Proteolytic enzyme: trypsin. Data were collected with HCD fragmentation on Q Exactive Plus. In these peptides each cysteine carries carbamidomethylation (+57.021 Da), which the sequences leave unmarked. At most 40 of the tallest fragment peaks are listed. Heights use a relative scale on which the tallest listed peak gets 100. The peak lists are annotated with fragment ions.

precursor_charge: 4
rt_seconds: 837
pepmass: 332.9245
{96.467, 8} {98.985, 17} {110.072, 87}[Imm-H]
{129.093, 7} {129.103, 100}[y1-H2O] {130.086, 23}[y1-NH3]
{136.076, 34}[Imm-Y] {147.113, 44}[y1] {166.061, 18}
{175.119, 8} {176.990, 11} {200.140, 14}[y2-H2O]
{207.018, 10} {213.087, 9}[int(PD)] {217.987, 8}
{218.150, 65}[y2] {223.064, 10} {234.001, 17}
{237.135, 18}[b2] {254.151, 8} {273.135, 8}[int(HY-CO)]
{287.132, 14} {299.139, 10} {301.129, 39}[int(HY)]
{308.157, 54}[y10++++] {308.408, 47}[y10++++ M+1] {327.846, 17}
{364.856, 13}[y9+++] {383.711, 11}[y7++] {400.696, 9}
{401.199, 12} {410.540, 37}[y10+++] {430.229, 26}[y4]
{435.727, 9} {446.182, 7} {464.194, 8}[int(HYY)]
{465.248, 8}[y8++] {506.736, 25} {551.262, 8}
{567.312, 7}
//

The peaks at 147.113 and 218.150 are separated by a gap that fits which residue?
Here the gap is 71.037, a match for alanine (A) with its residue mass of 71.037.

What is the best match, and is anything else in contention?
VHYYHAKPDAK, secure